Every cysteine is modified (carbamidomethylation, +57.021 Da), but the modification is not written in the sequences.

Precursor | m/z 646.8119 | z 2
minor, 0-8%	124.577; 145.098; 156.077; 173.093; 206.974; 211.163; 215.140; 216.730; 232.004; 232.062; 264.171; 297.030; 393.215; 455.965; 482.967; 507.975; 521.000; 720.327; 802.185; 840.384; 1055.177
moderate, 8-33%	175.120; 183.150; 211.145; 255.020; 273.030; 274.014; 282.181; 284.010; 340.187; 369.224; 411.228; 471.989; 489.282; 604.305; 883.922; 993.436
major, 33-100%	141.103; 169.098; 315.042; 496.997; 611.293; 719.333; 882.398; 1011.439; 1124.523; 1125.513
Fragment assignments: [(175.120, "y1"), (489.282, "y4"), (604.305, "y5"), (719.333, "y6"), (882.398, "y7"), (1011.439, "y8"), (1124.523, "y9"), (611.293, "y10^2"), (169.098, "b2"), (282.181, "b3"), (411.228, "b4"), (993.436, "y8-H2O"), (264.171, "b3-H2O"), (393.215, "b4-H2O"), (141.103, "a2"), (183.150, "int PL-CO"), (211.145, "int PL"), (340.187, "int PLE")]
Proposed peptide: APLEYDDSVQR [99%]
PTMs: none; Formula: C55H85N15O21; Calculated monoisotopic mass: 1291.6044 Da; Intensity explained: 64%; Backbone bonds with an ion: 8 of 10; Precursor neutral mass: 1291.609 Da; Residues whose order the peaks leave open: S8-Q10

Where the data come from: The sample derives from Homo sapiens. Fragmentation technique: HCD.